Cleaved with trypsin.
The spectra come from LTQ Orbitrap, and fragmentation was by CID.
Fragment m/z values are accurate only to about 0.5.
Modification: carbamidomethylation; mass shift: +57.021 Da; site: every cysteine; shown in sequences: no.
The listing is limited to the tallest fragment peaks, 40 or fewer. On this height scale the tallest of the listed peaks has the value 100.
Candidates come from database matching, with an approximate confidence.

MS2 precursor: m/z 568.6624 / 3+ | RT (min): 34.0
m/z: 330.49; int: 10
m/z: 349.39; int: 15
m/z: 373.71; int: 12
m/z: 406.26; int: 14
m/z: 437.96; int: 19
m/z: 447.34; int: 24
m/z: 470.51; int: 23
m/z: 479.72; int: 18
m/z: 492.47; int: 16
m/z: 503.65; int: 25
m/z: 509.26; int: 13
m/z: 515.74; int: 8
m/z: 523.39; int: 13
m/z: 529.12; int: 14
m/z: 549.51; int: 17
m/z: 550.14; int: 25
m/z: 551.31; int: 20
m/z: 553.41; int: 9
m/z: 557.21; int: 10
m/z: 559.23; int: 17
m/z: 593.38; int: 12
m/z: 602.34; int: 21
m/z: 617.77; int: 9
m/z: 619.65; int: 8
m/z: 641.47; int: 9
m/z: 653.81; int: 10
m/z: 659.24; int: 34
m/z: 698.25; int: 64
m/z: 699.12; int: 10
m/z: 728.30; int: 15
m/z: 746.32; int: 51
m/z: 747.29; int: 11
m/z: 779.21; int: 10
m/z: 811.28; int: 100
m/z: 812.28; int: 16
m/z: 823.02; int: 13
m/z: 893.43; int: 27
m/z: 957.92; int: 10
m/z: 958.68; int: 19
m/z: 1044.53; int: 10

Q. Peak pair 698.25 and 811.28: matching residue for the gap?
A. Delta = 113.03; match: leucine or isoleucine (L/I) (residue mass 113.08).

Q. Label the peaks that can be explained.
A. [(659.24, "y6"), (746.32, "y7"), (373.71, "y7++"), (893.43, "y8"), (447.34, "y8++"), (503.65, "y9++"), (617.77, "y11++"), (698.25, "b6"), (811.28, "b7"), (406.26, "b7++"), (479.72, "b8++"), (523.39, "b9++"), (779.21, "b14++"), (593.38, "b11-H2O++"), (602.34, "y5 or b11++"), (699.12, "b6 isotope"), (747.29, "y7 isotope"), (812.28, "b7 isotope")]

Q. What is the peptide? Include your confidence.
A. RPSEVELFSGTILKK
Probability: 0.99